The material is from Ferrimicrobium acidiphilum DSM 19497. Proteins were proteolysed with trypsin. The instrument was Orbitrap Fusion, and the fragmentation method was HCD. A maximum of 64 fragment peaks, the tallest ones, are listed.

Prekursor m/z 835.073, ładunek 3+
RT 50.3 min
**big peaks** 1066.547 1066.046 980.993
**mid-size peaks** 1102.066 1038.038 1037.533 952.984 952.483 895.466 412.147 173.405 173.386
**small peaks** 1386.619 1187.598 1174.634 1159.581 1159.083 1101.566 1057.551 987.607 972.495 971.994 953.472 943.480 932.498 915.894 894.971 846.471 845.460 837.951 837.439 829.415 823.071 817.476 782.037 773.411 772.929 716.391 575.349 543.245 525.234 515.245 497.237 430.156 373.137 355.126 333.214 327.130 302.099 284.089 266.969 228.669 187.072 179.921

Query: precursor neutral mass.
First m/z − 1.00728, then × 3: 2502.197 Da.

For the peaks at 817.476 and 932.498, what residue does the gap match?
Here the gap is 115.022, a match for aspartate (D) with its residue mass of 115.027.

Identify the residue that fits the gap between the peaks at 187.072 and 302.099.
gap=115.027; residue=aspartate (D); residue mass=115.027

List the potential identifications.
EGDAGLGDDEITRELDELLESVK
Confidence: almost certain

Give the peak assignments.
* 333.21 = y_3
* 575.35 = y_5
* 817.48 = y_7
* 932.50 = y_8
* 1174.63 = y_10
* 716.39 = y_12²⁺
* 772.93 = y_13²⁺
* 894.97 = y_15²⁺
* 952.48 = y_16²⁺
* 980.99 = y_17²⁺
* 1037.53 = y_18²⁺
* 1066.05 = y_19²⁺
* 1101.57 = y_20²⁺
* 1159.08 = y_21²⁺
* 1187.60 = y_22²⁺
* 187.07 = b_2
* 302.10 = b_3
* 373.14 = b_4
* 430.16 = b_5
* 543.25 = b_6
* 943.48 = y_16-H2O²⁺
* 971.99 = y_17-H2O²⁺
* 284.09 = b_3-H2O
* 355.13 = b_4-H2O
* 412.15 = b_5-H2O
* 525.23 = b_6-H2O
* 515.25 = a_6
* 895.47 = y_15²⁺ isotope
* 952.98 = y_16²⁺ isotope
* 972.50 = y_17-H2O²⁺ isotope
* 1038.04 = y_18²⁺ isotope
* 1066.55 = y_19²⁺ isotope
* 1102.07 = y_20²⁺ isotope
* 1159.58 = y_21²⁺ isotope

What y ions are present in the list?
y3, y5, y7, y8, y10, y12, y13, y15, y16, y17, y18, y19, y20, y21 and y22.